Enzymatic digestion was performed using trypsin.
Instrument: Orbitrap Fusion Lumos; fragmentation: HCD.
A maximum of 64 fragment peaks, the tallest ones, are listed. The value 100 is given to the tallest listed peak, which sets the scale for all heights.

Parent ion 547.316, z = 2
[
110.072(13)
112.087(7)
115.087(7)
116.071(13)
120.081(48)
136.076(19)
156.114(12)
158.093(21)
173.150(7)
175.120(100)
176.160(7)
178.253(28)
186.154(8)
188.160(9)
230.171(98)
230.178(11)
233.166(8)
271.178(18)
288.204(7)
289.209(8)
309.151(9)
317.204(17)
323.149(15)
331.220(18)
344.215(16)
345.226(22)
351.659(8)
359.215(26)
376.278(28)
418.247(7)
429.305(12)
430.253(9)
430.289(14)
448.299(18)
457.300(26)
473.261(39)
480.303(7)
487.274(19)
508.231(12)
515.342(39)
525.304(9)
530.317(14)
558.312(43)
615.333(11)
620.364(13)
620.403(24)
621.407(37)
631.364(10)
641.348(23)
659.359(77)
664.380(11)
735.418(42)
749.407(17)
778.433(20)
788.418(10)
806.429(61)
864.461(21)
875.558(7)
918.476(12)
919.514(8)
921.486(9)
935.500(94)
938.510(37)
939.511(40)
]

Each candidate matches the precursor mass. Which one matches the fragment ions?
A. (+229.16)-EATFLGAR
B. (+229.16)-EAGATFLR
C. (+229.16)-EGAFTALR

Answer: B
How many b and y ions match? 6 for A, 11 for B and 7 for C.

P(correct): 0.99
Peak assignments: 112.087 (imm(R-NH3)) | 120.081 (imm(F)) | 158.093 (y1-NH3) | 175.120 (y1) | 230.171 (cleaved tag) | 271.178 (y2-NH3) | 288.204 (y2) | 331.220 (a1) | 359.215 (b1) | 418.247 (y3-NH3) | 430.253 (b2) | 487.274 (b3) | 530.317 (a4) | 558.312 (b4) | 631.364 (a5) | 641.348 (b5-H2O) | 659.359 (b5) | 664.380 (y6) | 735.418 (y7) | 778.433 (a6) | 788.418 (b6-H2O) | 806.429 (b6) | 919.514 (b7)